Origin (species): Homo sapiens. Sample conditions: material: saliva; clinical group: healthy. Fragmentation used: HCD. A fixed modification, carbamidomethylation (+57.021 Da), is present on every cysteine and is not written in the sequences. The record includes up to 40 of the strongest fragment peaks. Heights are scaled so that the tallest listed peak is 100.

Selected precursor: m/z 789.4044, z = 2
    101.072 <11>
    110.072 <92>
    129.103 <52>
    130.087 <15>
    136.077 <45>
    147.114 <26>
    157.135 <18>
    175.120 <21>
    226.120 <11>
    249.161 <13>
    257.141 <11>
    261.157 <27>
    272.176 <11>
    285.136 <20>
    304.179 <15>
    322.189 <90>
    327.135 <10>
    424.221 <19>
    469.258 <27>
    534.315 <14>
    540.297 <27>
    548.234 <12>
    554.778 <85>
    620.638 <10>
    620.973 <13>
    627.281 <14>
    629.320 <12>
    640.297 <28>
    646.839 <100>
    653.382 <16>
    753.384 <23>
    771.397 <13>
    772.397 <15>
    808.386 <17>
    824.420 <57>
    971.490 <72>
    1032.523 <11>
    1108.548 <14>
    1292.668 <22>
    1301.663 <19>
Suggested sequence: QRALHFAISEYNK picked at isotope +1 - low, 55%; alternatively Q[+0.9840]RALHFAISEYNK - very low, 30%
The extra dalton could be deamidation or an isotope peak.
Observed mass: 1576.794 Da (M+1 peak)
Assigned peaks for the first candidate:
147.11 y1
261.16 y2
424.22 y3
640.30 y5
753.38 y6
824.42 y7
971.49 y8
1108.55 y9
554.78 y9++
1292.67 y11
646.84 y11++
129.10 y1-H2O
130.09 y1-NH3
101.07 a1
257.14 int(HF-CO)
285.14 int(HF)
322.19 int(ALH)
469.26 int(ALHF)
110.07 imm. H
136.08 imm. Y